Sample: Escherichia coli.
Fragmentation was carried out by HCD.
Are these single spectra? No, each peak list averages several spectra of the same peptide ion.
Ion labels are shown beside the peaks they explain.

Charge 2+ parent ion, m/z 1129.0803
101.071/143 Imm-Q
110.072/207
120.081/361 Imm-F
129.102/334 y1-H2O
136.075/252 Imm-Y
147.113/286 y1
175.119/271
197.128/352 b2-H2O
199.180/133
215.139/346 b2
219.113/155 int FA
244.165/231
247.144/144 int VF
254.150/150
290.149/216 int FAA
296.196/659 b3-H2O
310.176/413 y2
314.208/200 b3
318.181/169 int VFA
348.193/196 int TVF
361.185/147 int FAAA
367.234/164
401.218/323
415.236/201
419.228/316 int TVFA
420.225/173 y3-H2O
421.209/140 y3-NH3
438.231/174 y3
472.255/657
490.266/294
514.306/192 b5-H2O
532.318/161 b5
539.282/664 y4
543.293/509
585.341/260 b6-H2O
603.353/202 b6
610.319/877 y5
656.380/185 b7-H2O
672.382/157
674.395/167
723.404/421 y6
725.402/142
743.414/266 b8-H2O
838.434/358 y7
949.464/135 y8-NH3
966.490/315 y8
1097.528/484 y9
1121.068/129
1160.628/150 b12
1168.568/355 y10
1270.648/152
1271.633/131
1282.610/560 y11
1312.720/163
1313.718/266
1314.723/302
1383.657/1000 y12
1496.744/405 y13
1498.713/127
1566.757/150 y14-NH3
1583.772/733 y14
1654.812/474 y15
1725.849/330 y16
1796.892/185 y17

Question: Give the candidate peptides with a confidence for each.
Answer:
#1 ITVFAAASLTNAMQDIATQYK (99%)

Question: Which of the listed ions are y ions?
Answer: y1, y2, y3, y4, y5, y6, y7, y8, y9, y10, y11, y12, y13, y14, y15, y16 and y17.

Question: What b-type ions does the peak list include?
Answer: b2, b3, b5, b6 and b12.

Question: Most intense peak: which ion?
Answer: The signal at m/z 1383.657 corresponds to y12, namely the last 12 residues (TNAMQDIATQYK), charge 1+.